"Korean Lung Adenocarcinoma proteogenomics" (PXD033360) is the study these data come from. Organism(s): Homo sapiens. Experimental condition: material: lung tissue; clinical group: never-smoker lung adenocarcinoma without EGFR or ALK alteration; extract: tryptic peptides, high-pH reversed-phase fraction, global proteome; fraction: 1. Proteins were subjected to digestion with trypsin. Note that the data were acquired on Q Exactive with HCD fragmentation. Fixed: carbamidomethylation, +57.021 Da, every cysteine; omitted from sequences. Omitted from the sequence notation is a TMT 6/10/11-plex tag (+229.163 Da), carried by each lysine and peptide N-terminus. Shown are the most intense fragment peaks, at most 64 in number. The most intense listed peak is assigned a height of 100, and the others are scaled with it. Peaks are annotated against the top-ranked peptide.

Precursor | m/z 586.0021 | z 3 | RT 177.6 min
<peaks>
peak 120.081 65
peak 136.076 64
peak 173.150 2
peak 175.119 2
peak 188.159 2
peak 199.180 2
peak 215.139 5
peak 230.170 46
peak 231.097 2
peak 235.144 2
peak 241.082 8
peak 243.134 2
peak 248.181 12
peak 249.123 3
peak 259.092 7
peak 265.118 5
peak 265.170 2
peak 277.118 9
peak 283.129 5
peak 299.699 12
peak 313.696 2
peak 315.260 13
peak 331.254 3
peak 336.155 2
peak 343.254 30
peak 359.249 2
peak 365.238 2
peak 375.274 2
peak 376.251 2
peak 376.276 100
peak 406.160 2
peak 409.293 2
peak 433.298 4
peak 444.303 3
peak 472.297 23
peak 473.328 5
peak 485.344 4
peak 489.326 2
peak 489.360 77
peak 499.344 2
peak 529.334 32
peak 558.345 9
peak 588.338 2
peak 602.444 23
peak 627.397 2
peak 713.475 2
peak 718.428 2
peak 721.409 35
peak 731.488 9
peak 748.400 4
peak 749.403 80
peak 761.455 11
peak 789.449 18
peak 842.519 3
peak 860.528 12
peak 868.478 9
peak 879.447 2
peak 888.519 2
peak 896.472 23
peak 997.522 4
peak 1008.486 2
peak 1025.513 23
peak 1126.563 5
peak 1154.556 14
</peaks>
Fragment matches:
- imm F, 120.081
- imm Y, 136.076
- int(EL-CO), 215.139
- whole tag, 230.170
- int(EE-CO), 231.097
- int(EE-H2O), 241.082
- int(EL), 243.134
- int(FE-CO), 249.123
- int(EE), 259.092
- int(FE), 277.118
- a1, 315.260
- b1, 343.254
- y1-NH3, 359.249
- y1, 376.276
- int(FEE), 406.160
- a2, 444.303
- b2, 472.297
- y2, 489.360
- a3, 558.345
- y3, 602.444
- y4-H2O, 713.475
- a4, 721.409
- y4, 731.488
- b4, 749.403
- y5-H2O, 842.519
- y5, 860.528
- a5, 868.478
- b5-NH3, 879.447
- b5, 896.472
- a6, 997.522
- b6-NH3, 1008.486
- b6, 1025.513
- a7, 1126.563
- b7, 1154.556
Best match: LENYFEELLK - confident, 99%
Molecular formula: C77[13C]8H132N14[15N]2O23 | Explained intensity: 83% | Backbone bonds with an ion: 8 of 9 | Stretches of unproven order: N3-Y4